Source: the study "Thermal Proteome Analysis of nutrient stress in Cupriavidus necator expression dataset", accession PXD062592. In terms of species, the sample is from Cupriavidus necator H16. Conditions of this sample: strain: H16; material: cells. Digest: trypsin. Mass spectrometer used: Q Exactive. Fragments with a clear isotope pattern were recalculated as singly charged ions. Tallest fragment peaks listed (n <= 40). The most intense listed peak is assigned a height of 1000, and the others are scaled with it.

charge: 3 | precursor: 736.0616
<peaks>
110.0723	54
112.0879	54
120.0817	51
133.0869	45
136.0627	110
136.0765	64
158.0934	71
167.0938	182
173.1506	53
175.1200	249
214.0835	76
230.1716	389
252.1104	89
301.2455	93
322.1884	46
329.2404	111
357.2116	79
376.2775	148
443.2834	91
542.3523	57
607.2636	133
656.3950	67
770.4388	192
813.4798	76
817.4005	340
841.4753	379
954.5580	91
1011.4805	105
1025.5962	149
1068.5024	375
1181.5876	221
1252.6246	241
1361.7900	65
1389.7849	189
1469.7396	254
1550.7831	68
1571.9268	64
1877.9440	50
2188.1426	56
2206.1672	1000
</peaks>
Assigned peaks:
175.1200 y1
607.2636 y6
817.4005 y8
1011.4805 y9
1068.5024 y10
1181.5876 y11
1252.6246 y12
1550.7831 y16
1877.9440 y19
329.2404 b1
443.2834 b2
542.3523 b3
656.3950 b4
770.4388 b6
841.4753 b7
954.5580 b8
1025.5962 b9
1389.7849 b12
158.0934 y1-NH3
301.2455 a1
813.4798 a7
1361.7900 a12
2206.1672 precursor
252.1104 int GH(cam)
110.0723 imm(H)
112.0879 imm(R-NH3)
230.1716 cleaved tag
Proposed sequence: (tmt)-VNVNGGAIAIGH(cam)PIGASGC(cam)R
Certainty: 90%
Alternatives: none close
Modified residues: a TMT 6/10/11-plex tag on the N-terminus, carbamidomethylation on H12 and carbamidomethylation on C19 | Formula: C90[13C]4H157N30[15N]O28S | Calculated monoisotopic mass: 2205.1640 Da | Precursor mass error: -0.4 ppm | Intensity explained: 80% | Cleavages seen: 13 of 19 | Species: Cupriavidus necator